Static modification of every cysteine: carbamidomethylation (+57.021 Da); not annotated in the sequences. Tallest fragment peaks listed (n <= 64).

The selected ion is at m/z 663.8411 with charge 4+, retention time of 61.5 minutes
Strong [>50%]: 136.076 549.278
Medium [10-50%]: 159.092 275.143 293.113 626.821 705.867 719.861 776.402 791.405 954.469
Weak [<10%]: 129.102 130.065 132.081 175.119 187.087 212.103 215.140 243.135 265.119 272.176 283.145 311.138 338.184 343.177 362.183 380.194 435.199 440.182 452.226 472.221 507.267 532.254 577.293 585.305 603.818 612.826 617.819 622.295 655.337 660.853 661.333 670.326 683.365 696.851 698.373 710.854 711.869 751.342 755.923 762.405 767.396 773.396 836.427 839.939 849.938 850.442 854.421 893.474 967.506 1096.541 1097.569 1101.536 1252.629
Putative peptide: EIHSCKVLEGVWIFYELPNYR
Est. probability: 99%
Modifications: only the fixed ones | Chemical formula: C124H182N30O33S | Bonds covered: 15 of 20 | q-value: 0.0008 | Protein: Gamma-crystallin S (CRYGS, P22914) | Protein's organism: Homo sapiens | Precursor neutral mass: 2651.335 Da
Fragment matches: {"175.119": "y1+", "338.184": "y2+", "452.226": "y3+", "549.278": "y4+", "275.143": "y4++", "791.405": "y6+", "954.469": "y7+", "1101.536": "y8+", "243.135": "b2+", "380.194": "b3+", "854.421": "b7+", "967.506": "b8+", "1096.541": "b9+", "577.293": "b10++", "1252.629": "b11+", "626.821": "b11++", "719.861": "b12++", "776.402": "b13++", "849.938": "b14++", "435.199": "y3-NH3+", "532.254": "y4-NH3+", "773.396": "y6-H2O+", "362.183": "b3-H2O+", "617.819": "b11-H2O++", "710.854": "b12-H2O++", "767.396": "b13-H2O++", "215.140": "a2+", "212.103": "internal PN", "265.119": "internal YE-CO", "283.145": "internal FY-CO", "293.113": "internal YE", "311.138": "internal FY", "343.177": "internal GVW", "440.182": "internal FYE", "472.221": "internal EGVW", "136.076": "imm. Y", "159.092": "imm. W", "850.442": "b14++ iso1"}

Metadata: The sample material stems from Homo sapiens. The sample: material: lens fiber cells; extract: urea-insoluble fraction; lens region: outer nucleus. For digestion, trypsin was used. Peptides were fragmented with HCD and the spectra were recorded on Q Exactive.